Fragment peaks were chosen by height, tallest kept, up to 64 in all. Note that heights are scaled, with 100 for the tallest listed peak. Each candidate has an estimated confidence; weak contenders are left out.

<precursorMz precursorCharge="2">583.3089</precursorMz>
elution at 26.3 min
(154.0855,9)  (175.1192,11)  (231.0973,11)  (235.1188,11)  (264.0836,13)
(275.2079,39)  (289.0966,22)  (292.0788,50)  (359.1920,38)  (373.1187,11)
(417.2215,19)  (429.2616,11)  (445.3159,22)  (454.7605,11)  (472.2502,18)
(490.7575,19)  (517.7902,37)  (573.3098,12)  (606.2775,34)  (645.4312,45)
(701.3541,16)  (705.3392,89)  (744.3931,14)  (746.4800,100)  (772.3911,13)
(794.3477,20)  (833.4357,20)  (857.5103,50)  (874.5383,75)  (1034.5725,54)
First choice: MC[Carbamidomethyl]QTSLGLKK [99%]
PTMs: carbamidomethylation on C2; Chemical formula: C48H88N14O15S2; Calculated mass: 1164.5995 Da; Precursor mass error: +3.2 ppm; Backbone bonds with an ion: 6 of 9; Species: Salmo salar; Measured neutral mass: 1164.603 Da; Order not fixed by the main ion series: S5-L6, G7-L8
Fragment matches:
- 275.2079: y(2)
- 445.3159: y(4)
- 645.4312: y(6)
- 746.4800: y(7)
- 874.5383: y(8)
- 1034.5725: y(9)
- 517.7902: y(9)^2
- 292.0788: b(2)
- 857.5103: y(8)-17
- 429.2616: y(8)-17^2
- 264.0836: a(2)
- 289.0966: internal C[Carbamidomethyl]Q
- 359.1920: internal TSLG

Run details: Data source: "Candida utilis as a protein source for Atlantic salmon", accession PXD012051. The sample was sourced from Salmo salar. Conditions of this sample: material: blood plasma. Proteolysis: trypsin. For these measurements the instrument was Q Exactive.